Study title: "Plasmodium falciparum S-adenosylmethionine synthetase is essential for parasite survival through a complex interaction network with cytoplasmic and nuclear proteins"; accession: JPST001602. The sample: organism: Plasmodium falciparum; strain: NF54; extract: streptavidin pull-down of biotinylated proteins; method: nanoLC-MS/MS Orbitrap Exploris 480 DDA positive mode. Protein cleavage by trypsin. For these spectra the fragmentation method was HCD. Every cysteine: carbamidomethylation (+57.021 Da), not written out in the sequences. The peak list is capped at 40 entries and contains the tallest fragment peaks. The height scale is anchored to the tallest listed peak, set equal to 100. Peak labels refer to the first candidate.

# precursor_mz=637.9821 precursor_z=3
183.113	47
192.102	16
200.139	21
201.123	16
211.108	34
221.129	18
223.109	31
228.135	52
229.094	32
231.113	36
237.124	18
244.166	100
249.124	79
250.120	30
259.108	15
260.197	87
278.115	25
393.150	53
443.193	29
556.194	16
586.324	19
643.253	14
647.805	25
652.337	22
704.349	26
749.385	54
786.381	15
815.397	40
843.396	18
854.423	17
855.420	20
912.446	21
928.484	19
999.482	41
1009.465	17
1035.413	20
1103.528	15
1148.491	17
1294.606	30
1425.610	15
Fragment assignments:
a2 200.139
b2-NH3 211.108
b2 228.135
y2 260.197
y10²⁺ 647.805
y5 652.337
y11²⁺ 704.349
y6 815.397
y7 928.484
y10 1294.606
Possible sequences:
1. LNNYINDHLYYNDIK, secure, 99%
Mods: none | Neutral mass: 1910.924 Da | Residues the ladder does not order: L1-N2, N3-Y4, N6-H8, Y11-D13, I14-K15